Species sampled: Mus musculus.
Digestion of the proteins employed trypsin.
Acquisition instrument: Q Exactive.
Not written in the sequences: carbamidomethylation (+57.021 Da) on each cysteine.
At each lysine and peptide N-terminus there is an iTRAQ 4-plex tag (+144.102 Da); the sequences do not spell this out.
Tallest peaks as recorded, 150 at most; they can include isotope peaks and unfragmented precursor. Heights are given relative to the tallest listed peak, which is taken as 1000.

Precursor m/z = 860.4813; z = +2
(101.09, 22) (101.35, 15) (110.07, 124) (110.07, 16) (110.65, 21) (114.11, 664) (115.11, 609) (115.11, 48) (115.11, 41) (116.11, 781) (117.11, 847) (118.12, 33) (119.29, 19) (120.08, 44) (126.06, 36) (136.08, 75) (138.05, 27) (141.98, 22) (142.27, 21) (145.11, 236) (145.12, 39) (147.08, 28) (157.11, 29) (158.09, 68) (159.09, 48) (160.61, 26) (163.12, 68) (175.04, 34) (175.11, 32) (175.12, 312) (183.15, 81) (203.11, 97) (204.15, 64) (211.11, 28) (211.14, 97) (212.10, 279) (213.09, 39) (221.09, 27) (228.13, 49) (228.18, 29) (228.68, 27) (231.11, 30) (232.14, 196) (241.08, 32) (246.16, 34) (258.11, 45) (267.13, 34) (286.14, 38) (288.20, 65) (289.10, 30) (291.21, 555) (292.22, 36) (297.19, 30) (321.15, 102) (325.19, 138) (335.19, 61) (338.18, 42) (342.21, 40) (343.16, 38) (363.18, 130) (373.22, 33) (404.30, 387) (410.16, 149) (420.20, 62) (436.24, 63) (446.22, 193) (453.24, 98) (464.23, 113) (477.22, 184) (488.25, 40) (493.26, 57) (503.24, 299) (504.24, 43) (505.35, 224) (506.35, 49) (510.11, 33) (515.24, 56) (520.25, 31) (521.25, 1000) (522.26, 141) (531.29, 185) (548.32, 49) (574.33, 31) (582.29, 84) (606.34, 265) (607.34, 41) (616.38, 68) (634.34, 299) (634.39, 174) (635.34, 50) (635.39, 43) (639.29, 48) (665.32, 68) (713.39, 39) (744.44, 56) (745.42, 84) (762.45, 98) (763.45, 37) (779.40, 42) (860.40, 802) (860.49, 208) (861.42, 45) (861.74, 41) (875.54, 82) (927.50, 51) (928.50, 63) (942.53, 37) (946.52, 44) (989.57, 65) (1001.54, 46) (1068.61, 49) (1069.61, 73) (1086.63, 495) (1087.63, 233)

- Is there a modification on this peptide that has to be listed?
  None to report.

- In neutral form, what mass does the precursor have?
  1718.948 Da, where the mass equals 2 times (m/z − 1.00728).

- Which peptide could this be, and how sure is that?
  SMTGIPNLQETLK
Match confidence: almost certain, 99%
Other possibilities: n/a

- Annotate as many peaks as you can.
  114.11: tag reporter
115.11: tag reporter
115.11: tag reporter
115.11: tag reporter
116.11: tag reporter
117.11: tag reporter
118.12: tag reporter iso1
145.11: cleaved tag
183.15: IP-CO internal
204.15: a1
211.14: IP internal
212.10: PN internal
228.13: NL internal
232.14: b1
258.11: QE internal
291.21: y1
292.22: y1 iso1
325.19: IPN internal
335.19: a2
363.18: b2
404.30: y2
436.24: a3
446.22: b3-H2O
453.24: PNLQ internal
464.23: b3
493.26: a4
503.24: b4-H2O
504.24: b4-H2O iso1
505.35: y3
506.35: y3 iso1
521.25: b4
522.26: b4 iso1
582.29: PNLQE internal
606.34: a5
607.34: a5 iso1
616.38: y4-H2O
634.34: b5
634.39: y4
635.34: b5 iso1
635.39: y4 iso1
744.44: y5-H2O
745.42: y5-NH3
762.45: y5
763.45: y5 iso1
875.54: y6
989.57: y7
1068.61: y8-H2O
1069.61: y8-NH3
1086.63: y8
1087.63: y8 iso1

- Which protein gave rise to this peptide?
  Dynein axonemal heavy chain 8 (Dnah8, Q91XQ0), residues 141 to 153.